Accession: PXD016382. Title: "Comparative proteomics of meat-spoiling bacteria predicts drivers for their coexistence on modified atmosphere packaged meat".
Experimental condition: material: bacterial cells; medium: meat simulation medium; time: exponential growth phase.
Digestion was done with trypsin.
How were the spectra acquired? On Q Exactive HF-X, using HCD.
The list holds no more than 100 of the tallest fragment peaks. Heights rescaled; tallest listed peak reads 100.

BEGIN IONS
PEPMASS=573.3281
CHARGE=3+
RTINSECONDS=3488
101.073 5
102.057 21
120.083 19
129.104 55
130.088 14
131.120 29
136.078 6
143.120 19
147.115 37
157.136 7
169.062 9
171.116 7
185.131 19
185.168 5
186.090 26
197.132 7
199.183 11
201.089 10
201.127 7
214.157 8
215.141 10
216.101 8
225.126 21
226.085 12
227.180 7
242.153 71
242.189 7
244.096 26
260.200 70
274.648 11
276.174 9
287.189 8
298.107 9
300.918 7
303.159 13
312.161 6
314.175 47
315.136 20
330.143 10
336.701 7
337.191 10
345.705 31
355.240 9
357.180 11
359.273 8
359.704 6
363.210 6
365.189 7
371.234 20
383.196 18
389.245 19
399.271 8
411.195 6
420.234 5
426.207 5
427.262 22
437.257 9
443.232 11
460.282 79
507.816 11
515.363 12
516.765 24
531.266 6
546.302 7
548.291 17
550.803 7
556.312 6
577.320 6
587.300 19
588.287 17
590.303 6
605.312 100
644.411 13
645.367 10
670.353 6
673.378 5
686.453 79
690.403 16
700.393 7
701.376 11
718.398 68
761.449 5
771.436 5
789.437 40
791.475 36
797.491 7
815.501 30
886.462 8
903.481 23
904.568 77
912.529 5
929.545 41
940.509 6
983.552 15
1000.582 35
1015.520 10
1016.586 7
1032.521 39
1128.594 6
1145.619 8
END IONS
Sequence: KFSGQGIANEILAEIK (secure, 99%)
Mods: none; Chemical formula: C77H128N20O24; Mass error: +12.5 ppm; Explained intensity: 74%; Cleavages seen: 14 of 15; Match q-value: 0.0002; Protein match: GNAT family N-acetyltransferase (RAK27_00005, A0AAW9JWF8); Protein positions: 104-119; Observed mass: 1716.962 Da; Residues whose order the peaks leave open: K1-F2
Assigned peaks: 605.312 (b6), 460.282 (y4), 686.453 (y6), 242.153 (internal GIA), 260.200 (y2), 718.398 (b7), 129.104 (y1-H2O), 314.175 (internal LAE), 929.545 (y8), 789.437 (b8), 1032.521 (b10), 147.115 (y1), 1000.582 (y9), 815.501 (y7), 186.090 (internal GQ), 244.096 (internal NE), 516.765 (b10^2+), 903.481 (b9), 427.262 (internal EILA), 102.057 (E immonium), 371.234 (y3-H2O), 315.136 (internal ANE), 389.245 (y3), 587.300 (b6-H2O), 120.083 (F immonium), 143.120 (internal GI-CO), 185.131 (internal IA), 588.287 (b6-NH3), 548.291 (b5), 690.403 (a7), 983.552 (y9-NH3), 130.088 (y1-NH3), 303.159 (b6^2+), 226.085 (internal NE-H2O), 701.376 (b7-NH3), 274.648 (b5^2+), 199.183 (internal IL-CO), 357.180 (internal NEI), 201.089 (internal AE), 330.143 (internal SGQG), 276.174 (b2), 216.101 (internal NE-CO), 287.189 (y5^2+), 886.462 (b9-NH3), 1145.619 (b11), 227.180 (internal IL), 700.393 (b7-H2O), 242.189 (y2-H2O), 797.491 (y7-H2O), 157.136 (internal IA-CO), 171.116 (internal GI), 577.320 (a6), 531.266 (b5-NH3), 363.210 (b3), 359.704 (b7^2+), 1128.594 (b11-NH3), 101.073 (Q immonium), 420.234 (b4)